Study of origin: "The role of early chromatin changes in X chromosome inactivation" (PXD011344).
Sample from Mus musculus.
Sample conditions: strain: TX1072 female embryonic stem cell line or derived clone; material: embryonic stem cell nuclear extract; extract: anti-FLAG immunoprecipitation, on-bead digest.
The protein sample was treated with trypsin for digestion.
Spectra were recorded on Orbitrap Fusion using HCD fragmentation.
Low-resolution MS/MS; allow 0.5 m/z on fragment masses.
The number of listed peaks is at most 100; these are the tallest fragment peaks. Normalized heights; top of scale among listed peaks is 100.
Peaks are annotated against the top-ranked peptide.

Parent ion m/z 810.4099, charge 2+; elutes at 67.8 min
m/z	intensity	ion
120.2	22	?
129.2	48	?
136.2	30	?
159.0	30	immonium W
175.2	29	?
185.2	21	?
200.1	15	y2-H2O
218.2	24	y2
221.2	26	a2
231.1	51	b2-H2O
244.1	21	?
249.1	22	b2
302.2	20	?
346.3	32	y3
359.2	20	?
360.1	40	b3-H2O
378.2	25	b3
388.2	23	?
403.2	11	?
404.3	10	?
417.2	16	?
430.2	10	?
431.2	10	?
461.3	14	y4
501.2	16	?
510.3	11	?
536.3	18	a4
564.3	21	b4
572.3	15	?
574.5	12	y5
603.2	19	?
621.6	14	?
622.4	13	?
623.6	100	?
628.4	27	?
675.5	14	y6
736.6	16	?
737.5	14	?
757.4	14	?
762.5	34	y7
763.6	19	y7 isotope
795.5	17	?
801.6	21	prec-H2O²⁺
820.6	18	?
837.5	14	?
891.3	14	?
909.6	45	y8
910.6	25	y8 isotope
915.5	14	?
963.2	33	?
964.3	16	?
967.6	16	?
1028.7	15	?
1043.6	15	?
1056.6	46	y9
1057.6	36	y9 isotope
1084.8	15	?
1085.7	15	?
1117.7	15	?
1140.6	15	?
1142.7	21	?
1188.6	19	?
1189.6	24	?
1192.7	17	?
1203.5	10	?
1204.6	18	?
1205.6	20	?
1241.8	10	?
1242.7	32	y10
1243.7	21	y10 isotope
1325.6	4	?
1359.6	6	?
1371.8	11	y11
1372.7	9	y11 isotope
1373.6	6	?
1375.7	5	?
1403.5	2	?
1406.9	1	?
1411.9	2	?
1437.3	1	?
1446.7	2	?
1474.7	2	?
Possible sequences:
- FTEWFFSTIDKKA (confident, 99%)
Mods: none
Error: +1.3 ppm
Explained intensity: 40%
Protein's organism: Mus musculus
Precursor neutral mass: 1618.805 Da